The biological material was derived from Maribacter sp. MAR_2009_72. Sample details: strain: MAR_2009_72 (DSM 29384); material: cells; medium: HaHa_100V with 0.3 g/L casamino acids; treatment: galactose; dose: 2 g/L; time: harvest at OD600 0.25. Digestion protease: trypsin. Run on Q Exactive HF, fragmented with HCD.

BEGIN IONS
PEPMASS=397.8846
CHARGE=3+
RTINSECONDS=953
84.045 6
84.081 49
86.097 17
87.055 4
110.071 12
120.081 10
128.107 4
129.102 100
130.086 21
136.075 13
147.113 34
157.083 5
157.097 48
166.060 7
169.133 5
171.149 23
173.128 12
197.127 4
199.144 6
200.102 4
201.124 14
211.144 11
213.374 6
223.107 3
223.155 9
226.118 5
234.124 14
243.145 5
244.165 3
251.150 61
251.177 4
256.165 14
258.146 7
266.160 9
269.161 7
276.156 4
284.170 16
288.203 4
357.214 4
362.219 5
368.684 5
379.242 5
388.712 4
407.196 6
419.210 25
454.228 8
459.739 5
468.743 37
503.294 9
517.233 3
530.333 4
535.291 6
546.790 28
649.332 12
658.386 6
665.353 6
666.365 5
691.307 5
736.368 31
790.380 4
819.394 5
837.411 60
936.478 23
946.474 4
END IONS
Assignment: VGVVTSNKMEK
Assignment confidence: 99%
Close rivals: n/a
Precursor mass error: -0.8 ppm | From protein: Small ribosomal subunit protein uS17 (rpsQ, A0A1H4NAS8) | Neutral mass: 1190.632 Da | Order taken from the database: none
Assigned peaks: {"Imm-E-H2O": 84.045, "Imm-K-NH3": 84.081, "Imm-N": 87.055, "a2": 129.102, "y1-NH3": 130.086, "y1": 147.113, "b2": 157.097, "internal-VV-CO": 171.149, "internal-VT-CO": 173.128, "internal-VV": 199.144, "internal-VT": 201.124, "internal-NK": 243.145, "b3": 256.165, "y2-H2O": 258.146, "y2": 276.156, "internal-GVVT": 357.214, "y6 2+": 368.684, "y3": 407.196, "y7 2+": 419.210, "y8-H2O 2+": 459.739, "y8 2+": 468.743, "y4": 535.291, "y10 2+": 546.790, "y5": 649.332, "y6": 736.368, "y7-H2O": 819.394, "y7": 837.411, "y8": 936.478}